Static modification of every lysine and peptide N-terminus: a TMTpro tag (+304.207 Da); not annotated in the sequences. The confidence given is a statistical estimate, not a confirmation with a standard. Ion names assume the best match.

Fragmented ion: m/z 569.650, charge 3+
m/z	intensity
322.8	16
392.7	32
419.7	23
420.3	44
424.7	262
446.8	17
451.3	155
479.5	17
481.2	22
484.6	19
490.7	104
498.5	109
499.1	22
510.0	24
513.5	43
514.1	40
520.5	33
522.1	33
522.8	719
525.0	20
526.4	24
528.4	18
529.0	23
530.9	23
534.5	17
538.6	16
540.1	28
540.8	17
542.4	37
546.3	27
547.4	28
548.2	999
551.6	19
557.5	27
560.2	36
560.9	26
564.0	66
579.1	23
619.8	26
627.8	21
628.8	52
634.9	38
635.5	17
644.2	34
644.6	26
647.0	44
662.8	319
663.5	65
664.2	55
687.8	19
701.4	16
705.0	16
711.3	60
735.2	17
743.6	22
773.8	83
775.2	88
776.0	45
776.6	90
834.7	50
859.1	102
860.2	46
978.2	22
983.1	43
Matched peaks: 424.7 = y4++, 451.3 = y1+, 498.5 = b6++, 522.8 = y6++, 548.2 = b2+, 628.8 = b8++, 644.2 = y8++, 711.3 = y3+, 859.1 = b5+, 860.2 = b5+ iso1
Candidates, best first:
1. DQDPVHM[Oxidation]LK (99%)
Mods: oxidation on M7
Molecular formula: C62[13C]14H125N15[15N]4O22S
Intensity explained: 55%
Cleavages seen: 6 of 8
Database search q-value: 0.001
Order not shown by the fragments: P4-V5, M7-L8

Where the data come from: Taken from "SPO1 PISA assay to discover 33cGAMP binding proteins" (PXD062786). Sample origin: Bacillus phage SPO1. The study asks which proteins in Bacillus phage SPO1-infected cell lysate bind the bacterial immune signal 3′3′-cGAMP, as part of discovering the anti-CBASS protein Acb4. Lysates were incubated with buffer, 3′3′-cGAMP or 3′3′-cGG, heated across a temperature gradient, and the soluble proteins were compared by TMT-multiplexed proteome integral solubility alteration (PISA) proteomics. Sample details: material: phage-infected cell lysate; extract: soluble protein after heat treatment (PISA); multiplexed conditions: buffer control, 3′3′-cGAMP 200 µM, 3′3′-cGG 200 µM; heat gradient 48–58 °C. Digestion: trypsin. MS/MS on Orbitrap Eclipse, fragmentation by CID. MS2 resolution: low (0.5 m/z tolerance).